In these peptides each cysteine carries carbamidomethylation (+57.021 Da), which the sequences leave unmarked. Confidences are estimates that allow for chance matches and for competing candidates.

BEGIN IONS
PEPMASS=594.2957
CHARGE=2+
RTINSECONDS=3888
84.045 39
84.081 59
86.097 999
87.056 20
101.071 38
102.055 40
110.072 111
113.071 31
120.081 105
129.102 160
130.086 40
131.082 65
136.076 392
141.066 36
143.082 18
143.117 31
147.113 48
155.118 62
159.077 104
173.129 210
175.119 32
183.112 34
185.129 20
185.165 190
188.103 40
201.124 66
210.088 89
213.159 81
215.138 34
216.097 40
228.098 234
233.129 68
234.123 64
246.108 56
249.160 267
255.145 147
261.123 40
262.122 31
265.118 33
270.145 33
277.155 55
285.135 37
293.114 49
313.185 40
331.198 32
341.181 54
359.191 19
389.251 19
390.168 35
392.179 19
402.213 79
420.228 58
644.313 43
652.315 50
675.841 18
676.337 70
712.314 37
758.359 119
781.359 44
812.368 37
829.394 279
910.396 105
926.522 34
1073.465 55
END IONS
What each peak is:
255.145	y2
402.213	y3
644.313	y5
758.359	y6
829.394	y7
159.077	b2
246.108	b3
359.191	b4
812.368	y7-NH3
141.066	b2-H2O
228.098	b3-H2O
341.181	b4-H2O
131.082	a2
331.198	a4
173.129	internal SI-CO
183.112	internal SI-H2O
185.129	internal IA
201.124	internal SI
285.135	internal FH
84.045	imm Q-NH3
86.097	imm L/I
87.056	imm N
101.071	imm Q
110.072	imm H
120.081	imm F
Ranking: {"ASSIANNQFHV": 0.99}
PTMs: none
Formula: C51H78N16O17
Share of listed intensity explained: 53%
Protein's organism: Nematostella vectensis
Precursor neutral mass: 1186.577 Da

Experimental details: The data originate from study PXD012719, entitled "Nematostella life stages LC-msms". Species sampled: Nematostella vectensis. The peptides come from proteins digested with trypsin. MS instrument: Q Exactive | fragmentation: HCD.